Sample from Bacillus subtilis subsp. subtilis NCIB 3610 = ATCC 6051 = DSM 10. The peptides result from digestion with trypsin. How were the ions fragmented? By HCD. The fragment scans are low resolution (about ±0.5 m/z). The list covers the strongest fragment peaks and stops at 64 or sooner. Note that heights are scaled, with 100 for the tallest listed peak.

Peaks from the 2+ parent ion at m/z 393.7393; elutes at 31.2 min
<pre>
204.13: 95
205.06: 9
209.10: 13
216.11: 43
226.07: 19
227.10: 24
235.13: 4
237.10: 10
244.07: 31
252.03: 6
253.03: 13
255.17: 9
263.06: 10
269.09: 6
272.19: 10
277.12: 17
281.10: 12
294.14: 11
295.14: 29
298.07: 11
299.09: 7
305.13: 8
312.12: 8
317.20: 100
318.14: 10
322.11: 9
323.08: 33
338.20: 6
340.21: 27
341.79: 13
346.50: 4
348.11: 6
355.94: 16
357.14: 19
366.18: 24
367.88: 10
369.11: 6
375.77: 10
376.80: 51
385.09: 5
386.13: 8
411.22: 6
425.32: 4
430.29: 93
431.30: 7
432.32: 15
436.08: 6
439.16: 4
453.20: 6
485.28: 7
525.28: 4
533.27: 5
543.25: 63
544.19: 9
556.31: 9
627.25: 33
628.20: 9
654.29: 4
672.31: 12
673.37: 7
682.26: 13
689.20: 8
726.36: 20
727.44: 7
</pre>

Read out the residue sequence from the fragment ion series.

Precursor: m/z 393.7393; charge: 2+; neutral mass: 785.464 Da.

y ladder from the C-terminus, baseline water + proton = 19.018:
y2 204.13: +185.11 = a gap that may be A + N, or G + K/Q (this step gives no order)
y3 317.20: +113.07 = L/I
y4 430.29: +113.09 = L/I
y5 543.25: +112.96 = L/I
y6 672.31: +129.06 = E
Step from the final y ion to the whole peptide (MH+): 114.16 = N

For the b series, read from the N-terminus and start from a proton (1.007):
b2 244.07: +243.06 = a gap that may be D + K/Q, or E + N, or G + W, or R + S (this step gives no order)
b3 357.14: +113.07 = L/I

So far the sequence reads NELLL{185.11}, with masses in place of the unread parts. Leu and Ile weigh the same, so both are written L.

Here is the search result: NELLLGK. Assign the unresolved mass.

185.11: GK, 185.116 by calculation
Total: 785.465 Da calculated, 785.464 Da from the precursor.

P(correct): 0.98
Annotated peaks:
317.20 → y3
204.13 → y2
430.29 → y4
543.25 → y5
216.11 → a2
244.07 → b2
340.21 → b3-NH3
227.10 → b2-NH3
226.07 → b2-H2O
357.14 → b3
672.31 → y6
272.19 → y5(2+)
544.19 → y5 isotope
431.30 → y4 isotope
453.20 → b4-NH3